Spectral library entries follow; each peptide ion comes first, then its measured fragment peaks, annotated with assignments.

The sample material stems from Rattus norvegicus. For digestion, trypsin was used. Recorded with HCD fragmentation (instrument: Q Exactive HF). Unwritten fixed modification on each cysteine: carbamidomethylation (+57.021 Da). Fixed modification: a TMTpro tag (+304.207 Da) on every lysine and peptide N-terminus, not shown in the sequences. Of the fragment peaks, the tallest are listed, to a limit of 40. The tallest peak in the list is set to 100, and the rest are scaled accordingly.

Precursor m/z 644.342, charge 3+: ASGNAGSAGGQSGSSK
145.061|12 <internal-SG>;
175.119|15;
186.088|21 <internal-NA>;
198.087|26;
199.071|11;
230.170|26;
233.180|11;
238.082|9;
243.109|11 <internal-GNA>;
273.119|9 <internal-GQS>;
305.214|26 <intact tag>;
317.678|14;
321.209|16;
321.680|10;
353.196|37;
373.193|12;
376.251|41 <b1>;
381.707|18;
388.288|13;
407.704|14;
416.218|20;
425.223|9;
437.739|12;
451.320|57 <y1>;
451.736|9;
463.284|19 <b2>;
520.306|23 <b3>;
538.352|56 <y2>;
606.353|11 <a4>;
612.858|19;
625.385|26 <y3>;
634.348|100 <b4>;
677.392|11 <a5>;
682.406|47 <y4>;
705.385|30 <b5>;
762.407|32 <b6>;
769.438|43 <y5>;
821.445|12 <a7>;
831.429|26 <b7-H2O>;
849.439|25 <b7>
Conf.: 99%